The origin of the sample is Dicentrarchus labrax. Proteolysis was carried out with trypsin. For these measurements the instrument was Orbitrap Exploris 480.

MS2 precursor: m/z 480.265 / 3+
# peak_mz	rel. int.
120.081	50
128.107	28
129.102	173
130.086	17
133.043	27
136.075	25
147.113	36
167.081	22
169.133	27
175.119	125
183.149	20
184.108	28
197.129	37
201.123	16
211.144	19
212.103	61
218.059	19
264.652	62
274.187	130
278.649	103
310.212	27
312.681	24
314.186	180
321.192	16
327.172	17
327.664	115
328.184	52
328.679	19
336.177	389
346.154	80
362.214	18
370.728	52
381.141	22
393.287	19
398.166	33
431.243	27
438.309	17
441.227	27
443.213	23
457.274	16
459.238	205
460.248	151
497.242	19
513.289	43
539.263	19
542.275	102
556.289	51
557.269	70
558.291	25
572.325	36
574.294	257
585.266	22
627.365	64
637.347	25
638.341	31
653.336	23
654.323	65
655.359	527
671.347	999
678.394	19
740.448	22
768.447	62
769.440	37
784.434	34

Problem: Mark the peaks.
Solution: 175.119 (y1), 274.187 (y2), 460.248 (y4), 574.294 (y5), 671.347 (y6), 336.177 (y6(2+)), 784.434 (y7), 218.059 (b2), 346.154 (b3), 459.238 (b4), 556.289 (b5), 278.649 (b5(2+)), 655.359 (b6), 328.184 (b6(2+)), 768.447 (b7), 557.269 (y5-NH3), 653.336 (y6-H2O), 654.323 (y6-NH3), 327.172 (y6-H2O(2+)), 327.664 (y6-NH3(2+)), 441.227 (b4-H2O), 539.263 (b5-NH3), 637.347 (b6-H2O), 133.043 (a1), 431.243 (a4), 627.365 (a6), 740.448 (a7), 169.133 (internal-PV-CO), 183.149 (internal-IP-CO), 184.108 (internal-PN-CO), 197.129 (internal-PV), 211.144 (internal-IP), 212.103 (internal-PN), 310.212 (internal-IPV), 398.166 (internal-PNGE), 438.309 (internal-KIPV)

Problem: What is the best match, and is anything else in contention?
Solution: C(+57.02)GKIPVIPNGEVR - 99%

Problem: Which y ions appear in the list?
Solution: y1, y2, y4, y5, y6 and y7.

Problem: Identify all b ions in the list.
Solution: b2, b3, b4, b5, b6 and b7.

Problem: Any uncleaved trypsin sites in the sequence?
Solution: No cut occurred after K3, so the count is 1.

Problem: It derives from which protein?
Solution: Sushi domain-containing protein (A0A8C4NNZ1), residues 613 to 625.